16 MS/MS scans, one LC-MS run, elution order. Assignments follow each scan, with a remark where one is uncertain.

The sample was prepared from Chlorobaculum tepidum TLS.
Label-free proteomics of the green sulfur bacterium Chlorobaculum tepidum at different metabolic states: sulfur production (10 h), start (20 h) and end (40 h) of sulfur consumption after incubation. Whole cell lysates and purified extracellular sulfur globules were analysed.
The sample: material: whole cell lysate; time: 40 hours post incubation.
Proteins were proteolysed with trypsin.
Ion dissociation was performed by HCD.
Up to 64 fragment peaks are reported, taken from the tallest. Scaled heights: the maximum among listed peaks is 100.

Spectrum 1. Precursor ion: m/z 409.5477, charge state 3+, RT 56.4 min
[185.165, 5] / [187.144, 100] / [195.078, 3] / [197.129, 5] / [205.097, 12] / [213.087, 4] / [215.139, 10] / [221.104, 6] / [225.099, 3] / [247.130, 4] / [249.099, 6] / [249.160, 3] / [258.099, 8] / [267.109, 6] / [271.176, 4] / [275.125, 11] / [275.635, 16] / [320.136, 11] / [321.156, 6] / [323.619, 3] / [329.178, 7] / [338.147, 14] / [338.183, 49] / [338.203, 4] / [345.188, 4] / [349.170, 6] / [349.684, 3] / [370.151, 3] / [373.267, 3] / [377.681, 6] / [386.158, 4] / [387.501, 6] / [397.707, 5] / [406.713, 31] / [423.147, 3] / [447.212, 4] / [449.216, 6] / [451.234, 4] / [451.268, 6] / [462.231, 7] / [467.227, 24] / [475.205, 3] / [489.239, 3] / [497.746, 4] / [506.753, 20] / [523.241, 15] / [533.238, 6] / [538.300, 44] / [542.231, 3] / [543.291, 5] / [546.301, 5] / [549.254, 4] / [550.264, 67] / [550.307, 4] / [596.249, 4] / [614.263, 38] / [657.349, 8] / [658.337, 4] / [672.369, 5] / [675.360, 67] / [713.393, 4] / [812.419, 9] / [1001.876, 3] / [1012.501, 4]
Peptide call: TLAEHHSYIR
Confidence: 99%
Fragment ions: 451.268 y3, 538.300 y4, 675.360 y5, 338.183 y5(2+), 812.419 y6, 406.713 y6(2+), 1012.501 y8, 506.753 y8(2+), 215.139 b2, 271.176 y2-17, 657.349 y5-18, 658.337 y5-17, 329.178 y5-18(2+), 397.707 y6-18(2+), 462.231 y7-18(2+), 497.746 y8-18(2+), 197.129 b2-18, 187.144 a2, 225.099 int(HS), 247.130 int(HH-28), 249.099 int(EH-18), 267.109 int(EH), 275.125 int(HH), 320.136 int(AEH-18), 338.147 int(AEH), 451.234 int(LAEH), 475.205 int(AEHH)

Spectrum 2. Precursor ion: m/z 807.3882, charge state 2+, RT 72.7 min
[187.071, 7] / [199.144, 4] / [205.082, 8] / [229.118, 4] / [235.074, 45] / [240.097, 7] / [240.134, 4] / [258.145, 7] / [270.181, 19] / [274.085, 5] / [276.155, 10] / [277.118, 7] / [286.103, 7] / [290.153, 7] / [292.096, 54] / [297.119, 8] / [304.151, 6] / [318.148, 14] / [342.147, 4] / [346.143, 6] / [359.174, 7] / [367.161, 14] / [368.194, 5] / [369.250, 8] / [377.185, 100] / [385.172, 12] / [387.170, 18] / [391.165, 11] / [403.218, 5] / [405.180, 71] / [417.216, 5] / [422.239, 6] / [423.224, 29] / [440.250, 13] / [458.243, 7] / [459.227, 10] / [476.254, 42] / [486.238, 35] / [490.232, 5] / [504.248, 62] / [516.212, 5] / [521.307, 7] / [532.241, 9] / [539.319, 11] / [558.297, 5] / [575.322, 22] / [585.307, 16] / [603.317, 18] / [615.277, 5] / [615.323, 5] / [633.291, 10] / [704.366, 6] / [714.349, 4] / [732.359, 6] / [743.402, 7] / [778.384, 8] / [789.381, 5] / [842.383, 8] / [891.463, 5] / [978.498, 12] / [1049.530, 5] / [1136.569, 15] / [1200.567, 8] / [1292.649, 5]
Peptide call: EQGVSASIYGSM(ox)VNR
Confidence: 60%
Fragment ions: 842.383 y7, 1200.567 y11, 558.297 y5-64, 615.323 y6-64, 778.384 y7-64, 891.463 y8-64, 978.498 y9-64, 1136.569 y11-64, 240.097 b2-18, 297.119 b3-18

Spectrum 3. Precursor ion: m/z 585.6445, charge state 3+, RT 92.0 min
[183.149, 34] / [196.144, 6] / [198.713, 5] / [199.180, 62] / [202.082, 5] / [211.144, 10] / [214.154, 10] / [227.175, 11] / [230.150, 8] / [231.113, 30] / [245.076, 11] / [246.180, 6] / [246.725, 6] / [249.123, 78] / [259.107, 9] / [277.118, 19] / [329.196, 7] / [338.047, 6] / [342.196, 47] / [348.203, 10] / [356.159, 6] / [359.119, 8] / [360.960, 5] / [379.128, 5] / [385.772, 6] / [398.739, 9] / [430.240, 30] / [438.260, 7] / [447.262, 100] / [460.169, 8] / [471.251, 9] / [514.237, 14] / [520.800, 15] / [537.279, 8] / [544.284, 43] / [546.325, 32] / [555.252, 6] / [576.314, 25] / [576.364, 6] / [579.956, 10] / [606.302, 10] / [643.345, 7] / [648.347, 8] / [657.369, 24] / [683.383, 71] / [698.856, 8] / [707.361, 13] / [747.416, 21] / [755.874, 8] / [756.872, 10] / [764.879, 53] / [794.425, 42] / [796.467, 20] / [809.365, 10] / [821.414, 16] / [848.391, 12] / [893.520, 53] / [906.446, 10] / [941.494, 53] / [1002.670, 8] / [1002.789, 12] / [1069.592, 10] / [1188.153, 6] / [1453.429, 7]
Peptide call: LIDENTKFHINPTGR
Confidence: 99%
Fragment ions: 430.240 y4, 544.284 y5, 657.369 y6, 794.425 y7, 941.494 y8, 1069.592 y9, 707.361 y12(2+), 764.879 y13(2+), 821.414 y14(2+), 227.175 b2, 342.196 b3, 471.251 b4, 698.856 y12-17(2+), 755.874 y13-18(2+), 199.180 a2, 359.119 int(DEN), 460.169 int(DENT)

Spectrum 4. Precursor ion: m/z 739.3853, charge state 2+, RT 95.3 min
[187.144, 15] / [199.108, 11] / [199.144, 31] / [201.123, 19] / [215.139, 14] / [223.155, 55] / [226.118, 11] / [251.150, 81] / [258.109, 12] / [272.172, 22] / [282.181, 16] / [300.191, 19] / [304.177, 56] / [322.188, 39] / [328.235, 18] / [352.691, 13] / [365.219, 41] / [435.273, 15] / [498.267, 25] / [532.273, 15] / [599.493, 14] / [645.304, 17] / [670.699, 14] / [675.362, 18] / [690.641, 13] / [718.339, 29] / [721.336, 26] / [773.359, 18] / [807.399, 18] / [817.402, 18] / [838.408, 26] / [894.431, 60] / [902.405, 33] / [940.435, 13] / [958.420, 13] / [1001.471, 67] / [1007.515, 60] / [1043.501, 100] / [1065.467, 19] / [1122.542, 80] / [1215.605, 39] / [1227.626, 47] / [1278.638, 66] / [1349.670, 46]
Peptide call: HLALPEVGEAGQEK
Confidence: 90%
Fragment ions: 532.273 y5, 718.339 y7, 817.402 y8, 1043.501 y10, 1227.626 y12, 251.150 b2, 322.188 b3, 435.273 b4, 304.177 b3-18, 223.155 a2, 258.109 int(GEA), 282.181 int(ALP)

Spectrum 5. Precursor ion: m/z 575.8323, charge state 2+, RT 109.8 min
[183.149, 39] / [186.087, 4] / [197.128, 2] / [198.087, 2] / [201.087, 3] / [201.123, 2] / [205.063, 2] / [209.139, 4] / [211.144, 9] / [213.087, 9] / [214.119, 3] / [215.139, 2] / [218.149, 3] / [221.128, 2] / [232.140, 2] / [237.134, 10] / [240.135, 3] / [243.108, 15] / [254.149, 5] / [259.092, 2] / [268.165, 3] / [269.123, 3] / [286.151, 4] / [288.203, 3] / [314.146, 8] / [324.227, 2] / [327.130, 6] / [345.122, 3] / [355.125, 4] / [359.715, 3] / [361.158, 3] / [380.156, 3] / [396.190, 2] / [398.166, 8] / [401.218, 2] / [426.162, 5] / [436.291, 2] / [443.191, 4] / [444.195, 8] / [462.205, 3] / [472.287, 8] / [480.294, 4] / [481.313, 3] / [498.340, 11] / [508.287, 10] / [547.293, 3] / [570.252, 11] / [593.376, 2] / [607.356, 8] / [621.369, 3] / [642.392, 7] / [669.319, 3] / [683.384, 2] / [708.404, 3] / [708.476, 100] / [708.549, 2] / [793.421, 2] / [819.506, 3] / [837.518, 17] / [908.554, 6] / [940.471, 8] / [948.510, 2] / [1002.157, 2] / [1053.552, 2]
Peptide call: AGNAEPLPILR
Confidence: 99%
Fragment ions: 288.203 y2, 498.340 y4, 708.476 y6, 837.518 y7, 908.554 y8, 243.108 b3, 314.146 b4, 443.191 b5, 481.313 y4-17, 819.506 y7-18, 426.162 b5-17, 286.151 a4, 183.149 int(PL-28), 186.087 int(NA), 201.087 int(AE), 211.144 int(PL), 324.227 int(LPI)

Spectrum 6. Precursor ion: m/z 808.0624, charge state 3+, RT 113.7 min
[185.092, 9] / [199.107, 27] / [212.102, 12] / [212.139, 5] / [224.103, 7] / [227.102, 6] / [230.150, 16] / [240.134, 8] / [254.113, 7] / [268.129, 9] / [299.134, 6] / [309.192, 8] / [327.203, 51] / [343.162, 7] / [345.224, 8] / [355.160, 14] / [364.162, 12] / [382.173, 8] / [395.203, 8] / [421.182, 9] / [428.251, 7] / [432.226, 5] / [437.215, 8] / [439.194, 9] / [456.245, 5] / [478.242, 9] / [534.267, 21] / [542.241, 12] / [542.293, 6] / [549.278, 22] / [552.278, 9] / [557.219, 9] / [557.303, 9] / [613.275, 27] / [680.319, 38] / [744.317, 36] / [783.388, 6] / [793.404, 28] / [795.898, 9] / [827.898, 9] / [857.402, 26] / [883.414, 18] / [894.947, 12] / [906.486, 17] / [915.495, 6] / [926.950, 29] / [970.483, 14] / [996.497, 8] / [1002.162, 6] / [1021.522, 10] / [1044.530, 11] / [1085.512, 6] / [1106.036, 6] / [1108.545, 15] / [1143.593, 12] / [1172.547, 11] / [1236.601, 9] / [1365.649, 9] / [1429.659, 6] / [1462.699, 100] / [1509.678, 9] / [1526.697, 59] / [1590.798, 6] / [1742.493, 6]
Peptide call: GGPSTGLPTKPEQSDLLMAM(ox)YGR
Confidence: 99%
Fragment ions: 395.203 y3, 542.241 y4, 613.275 y5, 744.317 y6, 857.402 y7, 970.483 y8, 1085.512 y9, 1172.547 y10, 1429.659 y12, 1526.697 y13, 827.898 y14(2+), 926.950 y16(2+), 1106.036 y20(2+), 212.102 b3, 299.134 b4, 783.388 b16(2+), 478.242 y4-64, 549.278 y5-64, 680.319 y6-64, 793.404 y7-64, 906.486 y8-64, 1108.545 y10-64, 1236.601 y11-64, 1365.649 y12-64, 1462.699 y13-64, 1509.678 y13-17, 1590.798 y14-64, 795.898 y14-64(2+), 894.947 y16-64(2+), 382.173 b5-18, 439.194 b6-18, 552.278 b7-18, 309.192 int(PTK-18), 327.203 int(PTK), 343.162 int(GPST), 355.160 int(PEQ), 456.245 int(TKPE), 557.219 int(PEQSD)

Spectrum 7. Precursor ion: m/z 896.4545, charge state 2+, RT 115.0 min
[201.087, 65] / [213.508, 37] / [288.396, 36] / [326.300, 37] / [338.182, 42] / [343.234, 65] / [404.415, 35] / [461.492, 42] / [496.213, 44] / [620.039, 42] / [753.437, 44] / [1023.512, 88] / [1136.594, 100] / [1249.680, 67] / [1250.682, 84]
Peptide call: AEVNEILKEEGLEYR
Confidence: 90%
Fragment ions: 338.182 y2, 1023.512 y8, 1136.594 y9, 1249.680 y10, 201.087 b2, 1250.682 y10 iso1

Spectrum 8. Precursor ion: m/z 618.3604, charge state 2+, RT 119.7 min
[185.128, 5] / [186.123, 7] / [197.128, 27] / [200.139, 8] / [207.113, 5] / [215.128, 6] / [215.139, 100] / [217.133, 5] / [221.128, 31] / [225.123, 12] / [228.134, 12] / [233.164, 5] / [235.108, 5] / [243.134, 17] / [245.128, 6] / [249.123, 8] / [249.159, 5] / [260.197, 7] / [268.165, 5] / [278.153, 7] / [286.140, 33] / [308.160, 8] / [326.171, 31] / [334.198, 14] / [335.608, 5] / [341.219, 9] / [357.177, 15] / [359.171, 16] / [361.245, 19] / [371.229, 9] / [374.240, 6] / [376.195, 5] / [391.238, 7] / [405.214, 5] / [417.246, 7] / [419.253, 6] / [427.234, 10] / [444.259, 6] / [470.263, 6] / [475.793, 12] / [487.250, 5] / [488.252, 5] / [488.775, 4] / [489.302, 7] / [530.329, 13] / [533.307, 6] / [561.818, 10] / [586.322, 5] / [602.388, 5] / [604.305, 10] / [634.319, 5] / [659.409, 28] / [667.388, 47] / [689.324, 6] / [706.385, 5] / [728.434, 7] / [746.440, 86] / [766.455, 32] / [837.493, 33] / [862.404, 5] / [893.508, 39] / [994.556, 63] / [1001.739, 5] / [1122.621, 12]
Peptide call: IGDLAVHIIER
Confidence: 99%
Fragment ions: 417.246 y3, 530.329 y4, 667.388 y5, 334.198 y5(2+), 766.455 y6, 837.493 y7, 419.253 y7(2+), 475.793 y8(2+), 533.307 y9(2+), 1122.621 y10, 561.818 y10(2+), 286.140 b3, 470.263 b5, 706.385 b7, 357.177 int(GDLA)
Likely co-fragmented peptide: EITFSGLQTIK/2 at m/z 618.84, with 243.134 b2, 260.197 y2, 361.245 y3, 489.302 y4, 602.388 y5, 659.409 y6, 746.440 y7, 893.508 y8, 994.556 y9

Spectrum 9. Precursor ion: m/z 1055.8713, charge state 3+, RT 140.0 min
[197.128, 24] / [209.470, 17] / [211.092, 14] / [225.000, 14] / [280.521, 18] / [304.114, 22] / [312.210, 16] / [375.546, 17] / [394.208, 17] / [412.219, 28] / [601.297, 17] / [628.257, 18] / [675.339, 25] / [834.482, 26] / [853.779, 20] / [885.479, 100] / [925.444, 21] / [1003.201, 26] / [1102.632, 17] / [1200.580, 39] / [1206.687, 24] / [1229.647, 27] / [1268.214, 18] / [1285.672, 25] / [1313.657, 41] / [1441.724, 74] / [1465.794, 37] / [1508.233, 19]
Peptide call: FGVVEQHQFAGIPVSQPDGSTVPLGVEQSR
Confidence: 60%
Fragment ions: 675.339 y6, 885.479 y8, 1229.647 y12, 1441.724 y14, 925.444 b8, 1200.580 b11, 1313.657 b12, 601.297 y5-17, 1285.672 a12, 197.128 int(PV), 412.219 int(PVSQ)

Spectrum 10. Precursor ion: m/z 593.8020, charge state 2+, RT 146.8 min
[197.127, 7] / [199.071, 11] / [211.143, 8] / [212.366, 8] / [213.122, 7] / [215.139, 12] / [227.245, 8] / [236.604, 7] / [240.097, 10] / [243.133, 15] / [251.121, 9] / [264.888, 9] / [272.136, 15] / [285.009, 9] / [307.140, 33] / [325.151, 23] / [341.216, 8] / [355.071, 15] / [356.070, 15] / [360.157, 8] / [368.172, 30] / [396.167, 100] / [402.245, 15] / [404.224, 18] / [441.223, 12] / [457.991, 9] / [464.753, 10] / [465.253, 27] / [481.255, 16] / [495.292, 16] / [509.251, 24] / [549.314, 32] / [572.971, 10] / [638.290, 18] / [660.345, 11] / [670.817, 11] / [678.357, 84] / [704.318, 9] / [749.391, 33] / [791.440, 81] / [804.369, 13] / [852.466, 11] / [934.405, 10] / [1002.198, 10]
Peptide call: (pyro)-QFHLEFLNR
Confidence: 99%
Fragment ions: 402.245 y3, 549.314 y4, 678.357 y5, 791.440 y6, 464.753 y7(2+), 396.167 b3, 509.251 b4, 638.290 b5, 272.136 y2-17, 660.345 y5-18, 368.172 a3, 481.255 a4, 215.139 int(LE-28), 243.133 int(LE)

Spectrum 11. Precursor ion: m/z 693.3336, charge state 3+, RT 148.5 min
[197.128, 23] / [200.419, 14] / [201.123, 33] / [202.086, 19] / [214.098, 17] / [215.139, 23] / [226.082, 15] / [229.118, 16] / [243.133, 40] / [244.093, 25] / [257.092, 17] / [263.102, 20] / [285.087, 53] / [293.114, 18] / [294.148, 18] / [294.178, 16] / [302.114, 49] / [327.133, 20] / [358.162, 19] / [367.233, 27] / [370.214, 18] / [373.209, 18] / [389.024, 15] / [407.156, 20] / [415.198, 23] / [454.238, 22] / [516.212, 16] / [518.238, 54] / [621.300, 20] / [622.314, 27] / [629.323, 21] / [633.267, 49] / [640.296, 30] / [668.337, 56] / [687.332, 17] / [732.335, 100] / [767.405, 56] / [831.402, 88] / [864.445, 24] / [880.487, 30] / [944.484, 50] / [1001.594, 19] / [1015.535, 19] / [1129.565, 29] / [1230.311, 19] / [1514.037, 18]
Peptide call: WDLELYENALVVDSHM(ox)K
Confidence: 99%
Fragment ions: 294.148 y2, 518.238 y4, 633.267 y5, 732.335 y6, 831.402 y7, 944.484 y8, 1129.565 y10, 302.114 b2, 415.198 b3, 454.238 y4-64, 668.337 y6-64, 358.162 y6-17(2+), 767.405 y7-64, 880.487 y8-64, 621.300 y11-17(2+), 687.332 precursor-18(3+), 407.156 int(YEN)

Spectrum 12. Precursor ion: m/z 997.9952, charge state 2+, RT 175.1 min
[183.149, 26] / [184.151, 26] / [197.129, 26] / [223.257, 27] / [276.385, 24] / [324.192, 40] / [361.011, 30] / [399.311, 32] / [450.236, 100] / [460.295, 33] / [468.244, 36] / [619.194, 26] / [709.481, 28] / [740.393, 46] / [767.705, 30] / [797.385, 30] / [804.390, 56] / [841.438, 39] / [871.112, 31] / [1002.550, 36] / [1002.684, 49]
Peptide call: (pyro)-QVLSGIAQYFTPEQM(ox)VGK
Confidence: 60%
Fragment ions: 450.236 y4, 804.390 y7, 324.192 b3, 468.244 b5, 740.393 y7-64, 841.438 y8-64

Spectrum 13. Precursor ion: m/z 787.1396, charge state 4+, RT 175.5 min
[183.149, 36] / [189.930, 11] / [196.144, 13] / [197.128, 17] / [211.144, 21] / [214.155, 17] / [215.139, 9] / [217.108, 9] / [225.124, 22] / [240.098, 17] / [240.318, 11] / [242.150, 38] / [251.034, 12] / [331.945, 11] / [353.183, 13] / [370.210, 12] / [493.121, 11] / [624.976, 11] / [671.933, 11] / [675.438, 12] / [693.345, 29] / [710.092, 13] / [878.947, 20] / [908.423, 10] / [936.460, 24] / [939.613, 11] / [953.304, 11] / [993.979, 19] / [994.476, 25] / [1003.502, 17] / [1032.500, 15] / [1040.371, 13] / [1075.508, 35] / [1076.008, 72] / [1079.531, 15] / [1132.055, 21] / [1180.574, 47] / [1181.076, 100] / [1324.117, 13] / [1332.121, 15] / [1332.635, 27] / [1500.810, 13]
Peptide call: LQQLSSEPLYDDFNRFLEKEHFSFR
Confidence: 90%
Fragment ions: 693.345 y5, 1079.531 y8, 878.947 y13(2+), 936.460 y14(2+), 993.979 y15(2+), 1075.508 y16(2+), 1132.055 y17(2+), 1180.574 y18(2+), 1332.121 y21(2+), 242.150 b2, 370.210 b3, 225.124 b2-17, 353.183 b3-17, 214.155 a2, 994.476 y15(2+) iso1, 1076.008 y16(2+) iso1, 1181.076 y18(2+) iso1, 1332.635 y21(2+) iso1

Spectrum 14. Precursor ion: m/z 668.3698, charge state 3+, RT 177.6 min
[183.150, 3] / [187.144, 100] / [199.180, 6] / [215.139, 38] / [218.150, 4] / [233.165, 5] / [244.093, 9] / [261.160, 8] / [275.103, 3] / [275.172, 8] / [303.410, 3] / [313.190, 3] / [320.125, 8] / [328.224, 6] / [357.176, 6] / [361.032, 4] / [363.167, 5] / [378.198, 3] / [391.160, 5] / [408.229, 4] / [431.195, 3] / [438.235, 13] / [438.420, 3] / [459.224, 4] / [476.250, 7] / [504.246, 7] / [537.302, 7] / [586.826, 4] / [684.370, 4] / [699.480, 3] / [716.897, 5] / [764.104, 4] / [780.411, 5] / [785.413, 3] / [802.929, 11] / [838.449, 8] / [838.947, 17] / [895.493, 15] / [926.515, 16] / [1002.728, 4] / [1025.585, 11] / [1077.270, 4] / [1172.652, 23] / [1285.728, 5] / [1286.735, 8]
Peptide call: TLLAGDFLFVNKFVYGAK
Confidence: 99%
Fragment ions: 218.150 y2, 275.172 y3, 438.235 y4, 537.302 y5, 684.370 y6, 926.515 y8, 1025.585 y9, 1172.652 y10, 586.826 y10(2+), 1285.728 y11, 716.897 y12(2+), 802.929 y14(2+), 838.449 y15(2+), 215.139 b2, 328.224 b3, 187.144 a2, 233.165 int(FL-28), 244.093 int(AGD), 261.160 int(FL), 320.125 int(GDF), 357.176 int(LAGD), 391.160 int(AGDF), 408.229 int(FLF)

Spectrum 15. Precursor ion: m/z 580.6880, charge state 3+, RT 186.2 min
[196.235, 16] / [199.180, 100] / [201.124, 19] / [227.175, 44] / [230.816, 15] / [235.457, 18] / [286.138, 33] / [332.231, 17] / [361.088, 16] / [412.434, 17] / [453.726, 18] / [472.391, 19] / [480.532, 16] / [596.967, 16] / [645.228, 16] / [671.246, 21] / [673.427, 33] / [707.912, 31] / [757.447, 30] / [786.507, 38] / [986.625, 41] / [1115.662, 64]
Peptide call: IIVADIESLIEVLGKK
Confidence: 90%
Fragment ions: 332.231 y3, 673.427 y6, 786.507 y7, 986.625 y9, 1115.662 y10, 707.912 y13(2+), 757.447 y14(2+), 227.175 b2, 199.180 a2, 201.124 int(SL), 286.138 int(VAD)

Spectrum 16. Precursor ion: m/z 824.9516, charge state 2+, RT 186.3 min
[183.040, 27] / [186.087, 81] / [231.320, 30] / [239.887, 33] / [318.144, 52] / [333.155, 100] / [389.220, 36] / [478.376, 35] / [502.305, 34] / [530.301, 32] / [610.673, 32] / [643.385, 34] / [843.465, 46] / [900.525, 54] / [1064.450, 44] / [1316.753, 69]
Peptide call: NAFPGYVLIEAVLDK
Confidence: 60%
Fragment ions: 900.525 y8, 1316.753 y12, 186.087 b2, 333.155 b3, 318.144 int(PGY), 530.301 int(PGYVL), 643.385 int(PGYVLI)